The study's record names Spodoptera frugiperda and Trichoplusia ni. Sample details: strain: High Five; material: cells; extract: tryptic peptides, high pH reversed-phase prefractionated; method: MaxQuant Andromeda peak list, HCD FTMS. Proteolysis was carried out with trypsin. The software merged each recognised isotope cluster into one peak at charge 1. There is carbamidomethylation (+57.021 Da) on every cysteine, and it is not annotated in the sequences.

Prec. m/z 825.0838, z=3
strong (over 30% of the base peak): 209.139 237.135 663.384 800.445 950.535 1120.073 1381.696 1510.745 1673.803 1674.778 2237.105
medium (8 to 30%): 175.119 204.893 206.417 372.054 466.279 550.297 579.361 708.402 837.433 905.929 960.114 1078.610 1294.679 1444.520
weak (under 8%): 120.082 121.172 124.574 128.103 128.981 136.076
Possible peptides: {"HVAELLHYESSEQLEELYKR": "99%"}
Modified residues: none
Molecular formula: C110H169N29O36
Error: +0.4 ppm
Intensity explained: 81%
Cleavages seen: 14 of 19
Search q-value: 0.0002
Ions assigned:
209.139 → a2
1510.745 → y12
237.135 → b2
1381.696 → y11
663.384 → b6
2237.105 → y18
800.445 → b7
1673.803 → y13
950.535 → y7
175.119 → y1
837.433 → y6
466.279 → y3
905.929 → y14 2+
1078.610 → y8
1294.679 → y10
708.402 → y5
550.297 → b5
579.361 → y4
136.076 → Y immonium